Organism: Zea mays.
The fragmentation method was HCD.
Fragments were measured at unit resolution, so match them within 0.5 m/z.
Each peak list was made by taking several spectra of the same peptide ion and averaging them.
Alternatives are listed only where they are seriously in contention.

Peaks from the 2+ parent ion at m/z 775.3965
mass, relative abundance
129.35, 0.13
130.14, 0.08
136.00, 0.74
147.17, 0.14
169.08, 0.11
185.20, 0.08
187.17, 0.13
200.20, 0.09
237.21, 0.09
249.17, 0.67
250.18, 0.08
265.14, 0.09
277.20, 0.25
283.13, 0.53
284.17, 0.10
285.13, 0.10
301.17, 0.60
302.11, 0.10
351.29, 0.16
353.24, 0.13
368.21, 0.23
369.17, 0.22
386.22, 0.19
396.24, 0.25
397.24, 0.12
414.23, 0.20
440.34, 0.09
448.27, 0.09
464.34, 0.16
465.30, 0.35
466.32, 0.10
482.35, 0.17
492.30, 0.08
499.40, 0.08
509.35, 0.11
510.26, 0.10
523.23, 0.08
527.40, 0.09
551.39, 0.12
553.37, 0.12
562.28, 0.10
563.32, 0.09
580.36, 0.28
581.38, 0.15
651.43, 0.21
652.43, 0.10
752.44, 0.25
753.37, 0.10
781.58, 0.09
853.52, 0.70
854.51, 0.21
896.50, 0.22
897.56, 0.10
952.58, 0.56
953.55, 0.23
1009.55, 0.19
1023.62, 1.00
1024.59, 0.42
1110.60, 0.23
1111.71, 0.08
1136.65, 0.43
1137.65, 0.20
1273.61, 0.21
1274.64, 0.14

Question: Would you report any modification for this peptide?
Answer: No, none.

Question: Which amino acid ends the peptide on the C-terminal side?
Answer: Lysine, i.e. K.

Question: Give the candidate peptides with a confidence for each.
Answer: {"EGNLLAVTTADNGFK": 0.99}

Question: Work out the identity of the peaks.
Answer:
y1 147.17
b2-H2O 169.08
b2 187.17
y2-NH3 277.20
b3-H2O 283.13
b3 301.17
y3 351.29
a4 386.22
b4-H2O 396.24
b4 414.23
y4-NH3 448.27
y4 465.30
y4 M+1 466.32
a5 499.40
b5-H2O 509.35
b5 527.40
y5 or b6-H2O 580.36
y6 651.43
y6 M+1 652.43
y7 752.44
y7 M+1 753.37
b8-NH3 781.58
y8 853.52
y8 M+1 854.51
y9 952.58
y10 1023.62
y10 M+1 1024.59
y11 1136.65
y11 M+1 1137.65

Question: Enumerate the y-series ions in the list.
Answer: y1, y3, y4, y6, y7, y8, y9, y10 and y11.